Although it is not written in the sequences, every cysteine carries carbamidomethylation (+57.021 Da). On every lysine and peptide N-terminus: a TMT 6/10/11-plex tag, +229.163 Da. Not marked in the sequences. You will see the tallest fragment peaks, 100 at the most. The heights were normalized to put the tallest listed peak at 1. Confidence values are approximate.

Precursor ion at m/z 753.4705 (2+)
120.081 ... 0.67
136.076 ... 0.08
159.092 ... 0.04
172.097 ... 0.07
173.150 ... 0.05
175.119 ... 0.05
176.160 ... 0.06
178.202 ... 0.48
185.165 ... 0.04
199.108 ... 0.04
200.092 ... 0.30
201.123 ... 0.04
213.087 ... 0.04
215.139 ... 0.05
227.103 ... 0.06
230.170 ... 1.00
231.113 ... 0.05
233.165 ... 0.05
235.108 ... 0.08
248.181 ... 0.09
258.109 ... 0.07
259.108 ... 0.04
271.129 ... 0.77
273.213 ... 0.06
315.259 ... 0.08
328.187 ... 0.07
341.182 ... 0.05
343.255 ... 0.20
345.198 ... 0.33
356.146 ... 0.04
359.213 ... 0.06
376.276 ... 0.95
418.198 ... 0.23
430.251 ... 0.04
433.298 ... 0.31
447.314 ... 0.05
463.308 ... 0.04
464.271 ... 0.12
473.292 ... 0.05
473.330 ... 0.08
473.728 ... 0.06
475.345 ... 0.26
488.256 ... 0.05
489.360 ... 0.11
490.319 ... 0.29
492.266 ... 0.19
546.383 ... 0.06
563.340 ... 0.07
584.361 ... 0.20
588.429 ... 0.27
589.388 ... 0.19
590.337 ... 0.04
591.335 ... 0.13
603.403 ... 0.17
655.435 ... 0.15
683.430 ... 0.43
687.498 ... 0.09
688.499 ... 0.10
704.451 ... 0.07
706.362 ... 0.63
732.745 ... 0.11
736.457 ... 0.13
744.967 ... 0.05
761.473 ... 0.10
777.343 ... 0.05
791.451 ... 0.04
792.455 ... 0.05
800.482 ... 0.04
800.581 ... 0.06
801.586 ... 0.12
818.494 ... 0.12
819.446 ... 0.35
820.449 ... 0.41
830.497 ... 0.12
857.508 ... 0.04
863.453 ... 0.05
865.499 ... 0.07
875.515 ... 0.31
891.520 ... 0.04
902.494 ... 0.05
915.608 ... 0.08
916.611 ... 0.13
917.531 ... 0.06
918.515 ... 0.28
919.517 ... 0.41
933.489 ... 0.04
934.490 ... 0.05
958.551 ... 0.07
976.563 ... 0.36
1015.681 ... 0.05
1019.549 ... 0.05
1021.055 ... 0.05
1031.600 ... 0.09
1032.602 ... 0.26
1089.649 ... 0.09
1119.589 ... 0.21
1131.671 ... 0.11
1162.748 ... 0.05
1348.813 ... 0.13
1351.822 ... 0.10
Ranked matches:
1. DFVDLVLVK: firm, 99%
Modifications: only the fixed ones
Calculated mass: 1504.9271 Da
From protein: StAR-related lipid transfer protein 5 (Stard5, Q9EPQ7)
Protein's organism: Mus musculus
Residues the ladder does not order: none
Explained peaks: y1 (376.28) | y2 (475.35) | y3 (588.43) | y4 (687.50) | y5 (800.58) | y6 (915.61) | b1 (345.20) | b2 (492.27) | b3 (591.34) | b4 (706.36) | b5 (819.45) | b6 (918.52) | b7 (1031.60) | a2 (464.27) | a3 (563.34) | a5 (791.45) | int VDL (328.19) | Imm-F (120.08) | intact tag (230.17)

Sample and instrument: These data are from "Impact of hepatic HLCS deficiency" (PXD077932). Organism: Mus musculus. The sample: run type: fraction series; material: liver; genotype: Hlcs floxed; time: 24 h fasted; tmt mix: eGFP-injected control and iCre-injected Hlcs liver knockout; fraction: 4. Proteins were proteolysed with trypsin. How were the spectra acquired? On Orbitrap Fusion Lumos, using HCD.